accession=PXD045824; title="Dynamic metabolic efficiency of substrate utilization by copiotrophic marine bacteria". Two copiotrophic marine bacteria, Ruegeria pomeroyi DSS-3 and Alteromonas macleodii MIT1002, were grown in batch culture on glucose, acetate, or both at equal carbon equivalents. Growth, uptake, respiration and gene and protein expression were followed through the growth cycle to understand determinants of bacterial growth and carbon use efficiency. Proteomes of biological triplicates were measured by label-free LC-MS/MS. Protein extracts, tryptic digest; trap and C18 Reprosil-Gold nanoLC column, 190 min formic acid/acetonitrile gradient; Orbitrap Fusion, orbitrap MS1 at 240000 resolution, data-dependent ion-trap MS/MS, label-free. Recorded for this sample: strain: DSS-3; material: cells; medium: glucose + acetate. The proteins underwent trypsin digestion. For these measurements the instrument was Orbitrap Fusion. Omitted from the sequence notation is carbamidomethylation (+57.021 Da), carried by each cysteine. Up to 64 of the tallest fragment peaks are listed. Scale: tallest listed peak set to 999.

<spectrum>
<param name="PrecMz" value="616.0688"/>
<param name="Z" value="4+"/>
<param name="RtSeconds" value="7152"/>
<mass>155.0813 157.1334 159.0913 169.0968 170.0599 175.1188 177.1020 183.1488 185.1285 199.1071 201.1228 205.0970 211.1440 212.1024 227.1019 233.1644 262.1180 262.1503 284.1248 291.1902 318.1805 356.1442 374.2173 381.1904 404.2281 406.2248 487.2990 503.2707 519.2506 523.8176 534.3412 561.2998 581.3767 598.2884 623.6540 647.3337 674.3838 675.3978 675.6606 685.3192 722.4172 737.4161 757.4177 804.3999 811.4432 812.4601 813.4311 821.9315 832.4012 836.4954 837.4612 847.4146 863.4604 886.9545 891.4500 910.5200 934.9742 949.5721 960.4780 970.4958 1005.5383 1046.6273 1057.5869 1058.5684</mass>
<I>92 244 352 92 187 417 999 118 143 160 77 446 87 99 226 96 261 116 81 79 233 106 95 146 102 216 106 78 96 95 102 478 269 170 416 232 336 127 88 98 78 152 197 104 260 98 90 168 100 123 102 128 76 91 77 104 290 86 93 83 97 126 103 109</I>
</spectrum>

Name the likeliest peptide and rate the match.
GFGFIAPEEGGKDVFVHISAVER
Match confidence: near certain

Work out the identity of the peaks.
175.12 y1
561.30 y5
674.38 y6
811.44 y7
406.22 y7++
1057.59 y9
821.93 y15++
934.97 y17++
623.65 y17+++
970.50 y18++
647.33 y18+++
205.10 b2
262.12 b3
177.10 a2
157.13 internal-IA-CO
169.10 internal-AP
185.13 internal-IA
199.11 internal-PE-CO
201.12 internal-IS
227.10 internal-PE
318.18 internal-GFI
356.14 internal-PEE

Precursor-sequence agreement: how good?
Taking 616.0682 as the calculated m/z, the error equals +0.9 ppm.

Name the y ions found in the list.
y1, y5, y6, y7, y9, y15, y17 and y18.

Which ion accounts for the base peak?
m/z 177.1020 is labelled a2, which refers to the first 2 residues (GF), charge 1+, minus CO.

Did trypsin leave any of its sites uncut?
1 (after K12).